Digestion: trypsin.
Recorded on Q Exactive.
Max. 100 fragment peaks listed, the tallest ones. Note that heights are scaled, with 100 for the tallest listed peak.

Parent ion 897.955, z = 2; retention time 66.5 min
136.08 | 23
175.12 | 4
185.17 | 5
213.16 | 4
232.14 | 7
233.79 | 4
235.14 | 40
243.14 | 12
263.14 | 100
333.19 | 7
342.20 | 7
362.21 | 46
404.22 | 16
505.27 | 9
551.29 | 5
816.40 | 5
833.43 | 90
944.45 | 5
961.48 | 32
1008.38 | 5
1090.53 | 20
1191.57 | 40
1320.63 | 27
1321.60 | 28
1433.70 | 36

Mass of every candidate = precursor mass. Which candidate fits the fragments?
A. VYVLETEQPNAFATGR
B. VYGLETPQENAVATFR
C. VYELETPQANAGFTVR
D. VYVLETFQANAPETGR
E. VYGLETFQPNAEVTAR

VYVLETEQPNAFATGR, labeled A.

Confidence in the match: confident, 99%
Assignments: y1 (175.12) | y2 (232.14) | y3 (333.19) | y4 (404.22) | y5 (551.29) | y8 (833.43) | y9 (961.48) | y10 (1090.53) | y11 (1191.57) | y12 (1320.63) | y13 (1433.70) | b2 (263.14) | b3 (362.21) | a2 (235.14) | VL-CO internal (185.17) | VL internal (213.16) | LE internal (243.14) | VLE internal (342.20) | YVLE internal (505.27) | Imm-Y (136.08)